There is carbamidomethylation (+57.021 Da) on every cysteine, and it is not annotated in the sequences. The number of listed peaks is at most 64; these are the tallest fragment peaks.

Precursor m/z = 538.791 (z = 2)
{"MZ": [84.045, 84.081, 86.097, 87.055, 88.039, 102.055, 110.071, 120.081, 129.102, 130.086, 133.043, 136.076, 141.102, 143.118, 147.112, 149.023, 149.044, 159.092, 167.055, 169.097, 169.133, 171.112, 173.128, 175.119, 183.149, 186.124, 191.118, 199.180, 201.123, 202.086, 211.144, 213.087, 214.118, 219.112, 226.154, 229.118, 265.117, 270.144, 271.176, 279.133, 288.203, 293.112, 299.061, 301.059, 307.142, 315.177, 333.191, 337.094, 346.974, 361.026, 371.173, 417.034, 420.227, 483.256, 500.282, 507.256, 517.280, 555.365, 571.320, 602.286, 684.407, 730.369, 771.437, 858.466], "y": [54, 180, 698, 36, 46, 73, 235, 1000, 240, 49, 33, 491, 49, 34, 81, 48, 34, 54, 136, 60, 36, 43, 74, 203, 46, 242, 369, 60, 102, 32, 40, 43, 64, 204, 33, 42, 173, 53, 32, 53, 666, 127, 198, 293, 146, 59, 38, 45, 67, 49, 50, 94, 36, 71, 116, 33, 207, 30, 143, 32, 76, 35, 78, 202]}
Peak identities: 175.119 y1 +R, 288.203 y2 +I, 500.282 y4 +PD, 571.320 y5 +A, 684.407 y6 +L, 771.437 y7 +S, 858.466 y8 +S, 219.112 b2 +FA, 271.176 y2-NH3, 483.256 y4-NH3, 191.118 a2, 141.102 internal AP-CO, 169.097 internal AP, 173.128 internal SL-CO, 201.123 internal SL, 213.087 internal PD, 229.118 internal DI, 86.097 imm(L/I), 88.039 imm(D), 120.081 imm(F)
Peptide matches:
1) FASSLAPDIR, 0.99
Modifications: none; Monoisotopic mass: 1075.5662 Da; Matched intensity: 50%; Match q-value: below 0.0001; From protein: Serine/threonine protein phosphatase 2a regulatory subunit A, putative (G4LUR0); Location: 310-319; Species: Schistosoma mansoni; Precursor neutral mass: 1075.567 Da; Stretches of unproven order: F1-A2, P7-D8

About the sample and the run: The sample analysed here came from Schistosoma mansoni. Recorded for this sample: material: male head; time: adult, 45 days after mouse infection; sex: male. Protein cleavage by trypsin.